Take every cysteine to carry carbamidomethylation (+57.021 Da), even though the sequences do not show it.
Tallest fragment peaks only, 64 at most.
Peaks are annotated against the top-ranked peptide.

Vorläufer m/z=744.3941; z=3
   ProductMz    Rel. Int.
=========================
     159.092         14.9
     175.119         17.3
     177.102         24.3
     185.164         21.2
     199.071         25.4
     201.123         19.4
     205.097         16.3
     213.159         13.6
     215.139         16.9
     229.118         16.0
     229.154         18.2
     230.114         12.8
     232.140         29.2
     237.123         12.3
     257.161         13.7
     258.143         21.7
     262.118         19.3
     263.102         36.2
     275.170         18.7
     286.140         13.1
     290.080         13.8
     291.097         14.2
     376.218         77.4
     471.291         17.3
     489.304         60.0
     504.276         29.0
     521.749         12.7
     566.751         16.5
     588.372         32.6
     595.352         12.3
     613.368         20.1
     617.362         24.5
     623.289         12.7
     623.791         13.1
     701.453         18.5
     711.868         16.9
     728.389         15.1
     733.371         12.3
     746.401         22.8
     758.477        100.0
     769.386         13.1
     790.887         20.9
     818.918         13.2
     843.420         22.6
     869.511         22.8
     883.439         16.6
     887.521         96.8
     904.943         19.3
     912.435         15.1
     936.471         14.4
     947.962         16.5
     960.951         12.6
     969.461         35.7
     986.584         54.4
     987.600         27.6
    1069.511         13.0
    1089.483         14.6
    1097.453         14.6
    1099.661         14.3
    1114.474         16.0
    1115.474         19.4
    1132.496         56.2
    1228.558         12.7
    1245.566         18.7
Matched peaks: 185.164 = internal LV-CO; 201.123 = internal ID-CO; 213.159 = internal LV; 215.139 = internal TI; 229.118 = internal ID; 230.114 = internal TQ; 257.161 = y2-H2O; 258.143 = y2-NH3; 275.170 = y2; 286.140 = internal VEG; 290.080 = internal CE; 376.218 = y3; 471.291 = y4-H2O; 489.304 = y4; 566.751 = b10^2; 588.372 = y5; 595.352 = b6-H2O; 613.368 = b6; 623.289 = b11^2; 623.791 = b11^2+i; 701.453 = y6; 728.389 = b7; 758.477 = y7; 843.420 = b8; 869.511 = y8-H2O; 887.521 = y8; 936.471 = y17-H2O^2; 986.584 = y9; 1099.661 = y10; 1114.474 = b10-H2O; 1115.474 = b10-NH3; 1132.496 = b10; 1228.558 = b11-NH3; 1245.566 = b11
Suggested sequence: [Carbamyl]-KLGGTIDDCELVEGLVLTQK - very high
Elemental formula: C95H163N25O34S; Calculated mass: 2230.1515 Da; Mass error: +4.0 ppm; From protein: T-complex protein 1 subunit delta (CCT4, P50991); Location: 213-232

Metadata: The sample analysed here came from Homo sapiens. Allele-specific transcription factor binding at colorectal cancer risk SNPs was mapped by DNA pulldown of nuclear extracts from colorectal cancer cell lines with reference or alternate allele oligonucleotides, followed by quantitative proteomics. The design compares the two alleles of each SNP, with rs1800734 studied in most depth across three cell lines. Experimental condition: strain: LoVo. Peptides were produced with trypsin as the protease. Fragment ions were generated by HCD.